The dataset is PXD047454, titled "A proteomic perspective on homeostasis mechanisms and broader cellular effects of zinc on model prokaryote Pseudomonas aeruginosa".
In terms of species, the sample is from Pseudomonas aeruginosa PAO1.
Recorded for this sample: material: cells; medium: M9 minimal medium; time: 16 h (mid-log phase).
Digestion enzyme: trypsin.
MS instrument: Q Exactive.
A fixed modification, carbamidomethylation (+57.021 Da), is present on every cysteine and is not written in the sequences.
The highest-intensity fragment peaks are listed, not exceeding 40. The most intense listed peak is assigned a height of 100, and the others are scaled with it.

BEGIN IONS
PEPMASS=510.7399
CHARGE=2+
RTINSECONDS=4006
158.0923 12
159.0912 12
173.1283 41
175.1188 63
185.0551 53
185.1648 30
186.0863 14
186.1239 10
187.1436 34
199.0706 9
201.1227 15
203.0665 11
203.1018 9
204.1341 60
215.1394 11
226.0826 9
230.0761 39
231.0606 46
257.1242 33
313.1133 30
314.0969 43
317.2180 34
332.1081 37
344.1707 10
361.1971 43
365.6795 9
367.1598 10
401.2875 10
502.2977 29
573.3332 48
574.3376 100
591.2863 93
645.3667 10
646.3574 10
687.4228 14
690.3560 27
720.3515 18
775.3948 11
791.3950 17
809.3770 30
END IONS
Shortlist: {"DNTVTEWR": "confident"}
PTMs: none; Error: -1.9 ppm; Matched intensity: 34%; Protein: Probable soluble lytic transglycosylase (PA3020, Q9HZI6); Residues: 306-313; Organism: Pseudomonas aeruginosa; Precursor neutral mass: 1019.465 Da
Marked peaks: 175.12 [y1] | 361.20 [y2] | 591.29 [y4] | 690.36 [y5] | 791.40 [y6] | 230.08 [b2] | 158.09 [y1-NH3] | 344.17 [y2-NH3] | 313.11 [b3-H2O] | 314.10 [b3-NH3] | 159.09 [Imm-W]
Likely also present: DDTIAGQLGK (2+), giving 204.13 [y2] | 231.06 [b2] | 317.22 [y3] | 332.11 [b3] | 502.30 [y5] | 573.33 [y6]